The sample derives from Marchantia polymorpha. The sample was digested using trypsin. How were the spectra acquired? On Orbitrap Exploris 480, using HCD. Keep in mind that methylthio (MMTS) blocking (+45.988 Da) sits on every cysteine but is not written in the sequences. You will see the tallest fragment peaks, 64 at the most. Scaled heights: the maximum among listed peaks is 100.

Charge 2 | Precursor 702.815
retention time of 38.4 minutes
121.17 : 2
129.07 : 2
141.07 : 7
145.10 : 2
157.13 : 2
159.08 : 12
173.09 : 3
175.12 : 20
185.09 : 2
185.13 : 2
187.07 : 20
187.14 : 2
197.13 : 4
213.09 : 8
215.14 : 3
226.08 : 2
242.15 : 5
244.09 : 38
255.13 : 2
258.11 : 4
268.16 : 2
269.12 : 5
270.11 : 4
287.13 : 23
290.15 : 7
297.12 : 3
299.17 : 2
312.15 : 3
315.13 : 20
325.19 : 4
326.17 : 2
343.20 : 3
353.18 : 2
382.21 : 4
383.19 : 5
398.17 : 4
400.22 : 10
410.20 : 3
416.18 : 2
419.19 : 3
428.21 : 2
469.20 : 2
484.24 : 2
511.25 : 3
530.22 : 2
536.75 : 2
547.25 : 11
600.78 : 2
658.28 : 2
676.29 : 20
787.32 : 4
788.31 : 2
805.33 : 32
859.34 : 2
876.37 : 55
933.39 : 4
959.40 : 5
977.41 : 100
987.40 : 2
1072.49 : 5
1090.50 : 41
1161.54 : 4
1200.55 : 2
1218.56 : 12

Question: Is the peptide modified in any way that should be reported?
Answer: None to report.

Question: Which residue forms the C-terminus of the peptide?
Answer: The residue is arginine (R).

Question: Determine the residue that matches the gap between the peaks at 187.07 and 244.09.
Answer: The spacing comes out at 57.02. That corresponds to glycine (G), residue mass 57.02.

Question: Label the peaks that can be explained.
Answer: 175.12 = y1; 290.15 = y2; 419.19 = y3; 547.25 = y4; 676.29 = y5; 805.33 = y6; 876.37 = y7; 977.41 = y8; 1090.50 = y9; 1161.54 = y10; 1218.56 = y11; 187.07 = b2; 244.09 = b3; 315.13 = b4; 428.21 = b5; 530.22 = y4-NH3; 658.28 = y5-H2O; 787.32 = y6-H2O; 859.34 = y7-NH3; 959.40 = y8-H2O; 1072.49 = y9-H2O; 536.75 = y9-H2O^2; 1200.55 = y11-H2O; 600.78 = y11-H2O^2; 226.08 = b3-H2O; 297.12 = b4-H2O; 410.20 = b5-H2O; 511.25 = b6-H2O; 159.08 = a2; 287.13 = a4; 400.22 = a5; 129.07 = internal GA; 145.10 = internal TA-CO; 157.13 = internal AL-CO; 173.09 = internal TA; 185.13 = internal AL; 187.14 = internal LT-CO; 197.13 = internal LT-H2O; 215.14 = internal LT; 242.15 = internal GAL; 258.11 = internal EQ; 343.20 = internal GALT

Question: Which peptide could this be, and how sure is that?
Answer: GEGALTAEEQEDR 0.99

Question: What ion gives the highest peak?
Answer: m/z 977.41 is assigned as y8, that is, the last 8 residues (TAEEQEDR), charge 1+.

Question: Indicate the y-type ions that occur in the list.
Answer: y1, y2, y3, y4, y5, y6, y7, y8, y9, y10 and y11.

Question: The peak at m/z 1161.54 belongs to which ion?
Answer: m/z 1161.54 corresponds to y10, i.e. the last 10 residues (ALTAEEQEDR), charge 1+.